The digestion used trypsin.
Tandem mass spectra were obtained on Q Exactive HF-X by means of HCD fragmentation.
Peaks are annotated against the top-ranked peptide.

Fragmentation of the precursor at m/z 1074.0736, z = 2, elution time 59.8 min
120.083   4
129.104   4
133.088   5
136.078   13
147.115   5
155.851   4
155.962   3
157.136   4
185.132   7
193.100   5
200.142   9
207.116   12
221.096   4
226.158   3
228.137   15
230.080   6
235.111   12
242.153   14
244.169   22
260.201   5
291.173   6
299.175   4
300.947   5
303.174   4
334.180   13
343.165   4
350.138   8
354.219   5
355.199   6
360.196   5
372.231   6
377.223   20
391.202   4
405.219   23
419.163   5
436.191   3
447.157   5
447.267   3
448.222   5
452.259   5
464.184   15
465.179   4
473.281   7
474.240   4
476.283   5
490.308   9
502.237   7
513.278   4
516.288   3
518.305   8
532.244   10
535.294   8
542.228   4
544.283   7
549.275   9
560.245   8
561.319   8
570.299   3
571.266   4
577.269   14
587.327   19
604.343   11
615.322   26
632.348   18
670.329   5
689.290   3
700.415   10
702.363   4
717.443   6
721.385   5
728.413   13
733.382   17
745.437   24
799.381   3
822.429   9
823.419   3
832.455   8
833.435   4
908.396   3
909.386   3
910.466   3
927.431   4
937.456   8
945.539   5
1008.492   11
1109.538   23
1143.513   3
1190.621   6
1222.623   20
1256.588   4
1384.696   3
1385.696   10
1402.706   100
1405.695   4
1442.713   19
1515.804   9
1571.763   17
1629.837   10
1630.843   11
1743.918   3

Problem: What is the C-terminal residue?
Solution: Lysine (K)

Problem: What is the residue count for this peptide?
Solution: 19 residues in total.

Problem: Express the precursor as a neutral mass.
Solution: 2146.133 Da, i.e. (m/z − 1.00728) × 2.

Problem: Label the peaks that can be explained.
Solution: y(1) at 147.115, y(2) at 260.201, y(4) at 476.283, y(5) at 604.343, y(6) at 733.382, y(7) at 832.455, y(8) at 945.539, y(10) at 1190.621, y(12) at 1402.706, y(13) at 1515.804, y(14) at 1629.837, b(2) at 185.132, b(3) at 242.153, b(4) at 405.219, b(5) at 518.305, b(6) at 632.348, b(7) at 745.437, y(1)-18 at 129.104, y(12)-18 at 1384.696, b(6)-17 at 615.322, b(7)-17 at 728.413, a(2) at 157.136, a(4) at 377.223, a(5) at 490.308, a(7) at 717.443, internal-LGY at 334.180, internal-YLN at 391.202, internal-LGYL at 447.267, internal-GYLN at 448.222, internal-PDNML at 571.266, internal-PDNMLV at 670.329, immonium Y at 136.078, y(14) iso1 at 1630.843

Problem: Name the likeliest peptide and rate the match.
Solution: ALGYLNIPDNMLVEQSEIK
Assignment confidence: 0.99
Other candidates: none close